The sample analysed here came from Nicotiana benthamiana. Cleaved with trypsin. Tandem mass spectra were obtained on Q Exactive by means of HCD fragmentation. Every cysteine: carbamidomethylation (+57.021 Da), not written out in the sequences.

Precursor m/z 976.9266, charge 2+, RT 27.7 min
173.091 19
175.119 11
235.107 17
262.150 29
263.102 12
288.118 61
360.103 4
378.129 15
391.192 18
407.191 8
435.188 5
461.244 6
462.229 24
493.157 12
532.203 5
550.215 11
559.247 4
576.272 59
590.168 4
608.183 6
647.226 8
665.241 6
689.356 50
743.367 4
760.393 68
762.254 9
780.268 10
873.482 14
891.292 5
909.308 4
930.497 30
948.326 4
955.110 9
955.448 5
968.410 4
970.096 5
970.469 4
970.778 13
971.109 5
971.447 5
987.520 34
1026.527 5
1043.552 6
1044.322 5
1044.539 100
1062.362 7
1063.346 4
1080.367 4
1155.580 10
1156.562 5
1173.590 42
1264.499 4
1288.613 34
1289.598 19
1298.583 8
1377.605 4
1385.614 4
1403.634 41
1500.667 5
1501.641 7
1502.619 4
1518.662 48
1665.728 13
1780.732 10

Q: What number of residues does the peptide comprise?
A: Residue count: 19.

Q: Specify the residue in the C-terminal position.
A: Arginine, i.e. R.

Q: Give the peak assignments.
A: y1 +R = 175.119, y2 +S = 262.150, y3 +Q[+0.9840] = 391.192, y4 +A = 462.229, y5 +N = 576.272, y6 +L = 689.356, y7 +A = 760.393, y8 +L = 873.482, y9 +G = 930.497, y10 +G = 987.520, y11 +G = 1044.539, y12 +E = 1173.590, y13 +D = 1288.613, y14 +D = 1403.634, y15 +D = 1518.662, y16 +F = 1665.728, b2 +TA = 173.091, b3 +D = 288.118, b4 +F = 435.188, b5 +D = 550.215, b6 +D = 665.241, b7 +D = 780.268, b8 +E = 909.308, b11 +GGG = 1080.367, b13 +LA = 1264.499, y5-17 = 559.247, y7-17 = 743.367, y11-18 = 1026.527, y12-18 = 1155.580, y12-17 = 1156.562, y14-18 = 1385.614, y15-18 = 1500.667, y15-17 = 1501.641, b5-18 = 532.203, b6-18 = 647.226, b7-18 = 762.254, b8-18 = 891.292, b9-18 = 948.326, b11-18 = 1062.362, a4 = 407.191, p-17(2+) = 968.410, int(DF-28) = 235.107, int(DF) = 263.102, int(DDE) = 360.103, int(DFD) = 378.129, int(DFDD) = 493.157

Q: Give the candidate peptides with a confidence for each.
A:
  TADFDDDEGGGLALNAQ[+0.9840]SR (firm, 99%)

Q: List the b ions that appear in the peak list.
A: b2, b3, b4, b5, b6, b7, b8, b11 and b13.

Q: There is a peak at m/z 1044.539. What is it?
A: Peak at m/z 1044.539, assigned y11: the last 11 residues (GGGLALNAQSR), charge 1+.

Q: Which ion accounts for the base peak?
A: Ion y11 is the peak at m/z 1044.539: the last 11 residues (GGGLALNAQSR), charge 1+.